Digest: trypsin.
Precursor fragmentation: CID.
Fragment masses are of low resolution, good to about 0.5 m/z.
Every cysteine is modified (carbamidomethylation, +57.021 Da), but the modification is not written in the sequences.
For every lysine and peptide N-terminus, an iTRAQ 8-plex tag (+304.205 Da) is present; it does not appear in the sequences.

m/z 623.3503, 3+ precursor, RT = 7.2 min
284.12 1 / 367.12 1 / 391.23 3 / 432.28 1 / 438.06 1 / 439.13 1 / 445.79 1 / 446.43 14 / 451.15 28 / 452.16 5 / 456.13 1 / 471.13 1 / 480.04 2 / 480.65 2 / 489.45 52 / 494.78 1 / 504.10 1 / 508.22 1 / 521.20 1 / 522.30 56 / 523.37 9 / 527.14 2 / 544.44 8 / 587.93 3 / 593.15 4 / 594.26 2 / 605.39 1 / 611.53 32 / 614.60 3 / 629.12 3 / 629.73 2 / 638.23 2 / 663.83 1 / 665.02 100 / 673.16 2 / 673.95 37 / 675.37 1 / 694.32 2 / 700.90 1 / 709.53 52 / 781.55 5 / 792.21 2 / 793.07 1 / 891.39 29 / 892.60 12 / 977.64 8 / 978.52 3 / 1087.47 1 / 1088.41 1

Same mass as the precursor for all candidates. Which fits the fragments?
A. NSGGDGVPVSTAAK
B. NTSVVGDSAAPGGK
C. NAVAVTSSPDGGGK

A

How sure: almost certain
Marked peaks:
  451.15 y1 +K
  522.30 y2 +A
  593.15 y3 +A
  781.55 y5 +ST
  977.64 y7 +PV
  489.45 y7(2+)
  792.21 b6
  891.39 b7 +V
  446.43 b7(2+)
  544.44 b9(2+) +PV
  587.93 b10(2+) +S
  638.23 b11(2+) +T
  673.95 b12(2+) +A
  709.53 b13(2+) +A
  665.02 b12-H2O(2+)
  452.16 y1 iso1
  523.37 y2 iso1
  793.07 b6 iso1
  978.52 y7 iso1